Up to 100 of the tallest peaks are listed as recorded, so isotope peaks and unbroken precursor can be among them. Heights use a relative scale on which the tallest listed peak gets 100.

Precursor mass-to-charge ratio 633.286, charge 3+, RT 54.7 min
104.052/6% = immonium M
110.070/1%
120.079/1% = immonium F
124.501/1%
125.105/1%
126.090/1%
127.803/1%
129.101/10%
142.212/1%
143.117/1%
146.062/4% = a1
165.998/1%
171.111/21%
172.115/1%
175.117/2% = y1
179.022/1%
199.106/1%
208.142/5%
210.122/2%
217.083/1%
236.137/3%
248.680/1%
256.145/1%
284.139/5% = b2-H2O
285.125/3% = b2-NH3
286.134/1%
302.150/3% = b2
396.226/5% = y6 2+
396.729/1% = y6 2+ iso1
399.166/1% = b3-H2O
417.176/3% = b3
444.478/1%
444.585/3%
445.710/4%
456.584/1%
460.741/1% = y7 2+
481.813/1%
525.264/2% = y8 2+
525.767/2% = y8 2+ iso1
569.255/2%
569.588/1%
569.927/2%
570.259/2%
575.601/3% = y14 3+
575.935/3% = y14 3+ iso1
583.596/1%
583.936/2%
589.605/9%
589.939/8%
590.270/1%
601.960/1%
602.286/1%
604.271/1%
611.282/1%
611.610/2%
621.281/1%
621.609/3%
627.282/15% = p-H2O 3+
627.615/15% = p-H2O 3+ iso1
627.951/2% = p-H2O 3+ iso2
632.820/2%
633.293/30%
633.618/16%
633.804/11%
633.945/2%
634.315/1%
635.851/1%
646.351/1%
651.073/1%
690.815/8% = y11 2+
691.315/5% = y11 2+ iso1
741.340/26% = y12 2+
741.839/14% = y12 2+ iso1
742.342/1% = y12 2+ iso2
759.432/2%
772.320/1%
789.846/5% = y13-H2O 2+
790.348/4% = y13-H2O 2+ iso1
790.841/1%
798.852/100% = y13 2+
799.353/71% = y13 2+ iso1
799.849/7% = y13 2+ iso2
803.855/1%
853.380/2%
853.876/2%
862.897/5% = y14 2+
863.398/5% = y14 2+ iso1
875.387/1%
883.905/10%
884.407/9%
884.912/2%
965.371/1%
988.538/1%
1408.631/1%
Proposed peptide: [Acetyl]-MKDTDSEEEIREAFR
Conf.: near certain, 99%
Competing matches: none
Chemical formula: C78H124N22O31S
Monoisotopic mass: 1896.8524 Da
Backbone bonds with an ion: 8 of 14

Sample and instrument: Sample: Homo sapiens. Protease used: trypsin. Precursors were fragmented using HCD.